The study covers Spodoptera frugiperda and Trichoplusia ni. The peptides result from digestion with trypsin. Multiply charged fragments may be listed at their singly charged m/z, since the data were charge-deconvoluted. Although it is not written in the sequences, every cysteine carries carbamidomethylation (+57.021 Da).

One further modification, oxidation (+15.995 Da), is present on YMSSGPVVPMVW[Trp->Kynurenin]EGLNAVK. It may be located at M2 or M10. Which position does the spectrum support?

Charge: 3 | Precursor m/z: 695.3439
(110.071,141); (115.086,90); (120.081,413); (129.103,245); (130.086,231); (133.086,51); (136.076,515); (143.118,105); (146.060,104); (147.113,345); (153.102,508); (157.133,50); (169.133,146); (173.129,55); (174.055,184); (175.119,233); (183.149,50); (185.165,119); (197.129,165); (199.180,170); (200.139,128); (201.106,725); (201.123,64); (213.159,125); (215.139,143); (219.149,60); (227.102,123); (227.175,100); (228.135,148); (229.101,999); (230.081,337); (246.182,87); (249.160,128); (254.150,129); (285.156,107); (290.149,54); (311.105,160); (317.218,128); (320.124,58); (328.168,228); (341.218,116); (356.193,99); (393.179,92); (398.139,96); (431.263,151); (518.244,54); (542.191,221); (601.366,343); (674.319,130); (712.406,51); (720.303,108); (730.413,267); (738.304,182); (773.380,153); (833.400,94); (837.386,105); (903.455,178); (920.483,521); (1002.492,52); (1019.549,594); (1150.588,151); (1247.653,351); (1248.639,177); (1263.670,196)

Result: site M2, YM[Oxidation]SSGPVVPMVW[Trp->Kynurenin]EGLNAVK. For b5 at 542.191, b7 at 738.304 and y11 at 1247.653, M2 gives a match and placement on M10 gives none.

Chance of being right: 0.90
Fragment ions: y1-H2O = 129.103, y1-NH3 = 130.086, imm Y = 136.076, y1 = 147.113, y2 = 246.182, internal GPV = 254.150, internal GLN = 285.156, b2 = 311.105, y3 = 317.218, internal VPM = 328.168, internal GLNA = 356.193, b3 = 398.139, y4 = 431.263, internal PMVW[Trp->Kynurenin] = 518.244, b5 = 542.191, y6 = 601.366, b7-CH4SO = 674.319, y7-H2O = 712.406, b7-H2O = 720.303, y7 = 730.413, b7 = 738.304, b8-CH4SO = 773.380, b8 = 837.386, y8-NH3 = 903.455, y8 = 920.483, y9 = 1019.549, y10 = 1150.588, y11 = 1247.653